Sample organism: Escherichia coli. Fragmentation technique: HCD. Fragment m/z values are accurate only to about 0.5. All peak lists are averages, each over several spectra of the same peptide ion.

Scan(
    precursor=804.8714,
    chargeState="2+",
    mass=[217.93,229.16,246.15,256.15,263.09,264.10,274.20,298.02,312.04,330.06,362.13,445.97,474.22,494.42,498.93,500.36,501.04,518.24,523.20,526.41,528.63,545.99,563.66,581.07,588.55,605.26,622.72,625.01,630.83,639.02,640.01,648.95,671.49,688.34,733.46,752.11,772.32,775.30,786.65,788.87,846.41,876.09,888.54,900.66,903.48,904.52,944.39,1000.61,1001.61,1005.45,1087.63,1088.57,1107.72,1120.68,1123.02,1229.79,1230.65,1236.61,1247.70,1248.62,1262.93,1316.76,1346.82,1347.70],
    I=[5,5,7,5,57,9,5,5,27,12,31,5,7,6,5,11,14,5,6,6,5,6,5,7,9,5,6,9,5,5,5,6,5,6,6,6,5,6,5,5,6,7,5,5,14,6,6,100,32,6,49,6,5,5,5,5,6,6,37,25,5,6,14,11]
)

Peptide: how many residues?
Residue count: 15.

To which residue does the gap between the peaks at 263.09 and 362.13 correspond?
Gap: 99.04 | Match: valine (V) | Residue mass: 99.07

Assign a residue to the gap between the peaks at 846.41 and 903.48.
They sit 57.07 apart, and that matches glycine (G) (residue mass 57.02).

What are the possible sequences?
DM[Oxidation]VC[Carbamidomethyl]SPGGTTIEAVR (high, 99%)

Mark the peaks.
256.15 is y2-H2O, 263.09 is b2, 274.20 is y2, 362.13 is b3, 474.22 is y4, 501.04 is y10^2, 671.49 is y6-NH3, 846.41 is y8, 903.48 is y9, 904.52 is y9 isotope, 1000.61 is y10, 1001.61 is y10 isotope, 1087.63 is y11, 1088.57 is y11 isotope, 1230.65 is y12-NH3, 1236.61 is a12, 1247.70 is y12, 1248.62 is y12 isotope, 1346.82 is y13, 1347.70 is y13 isotope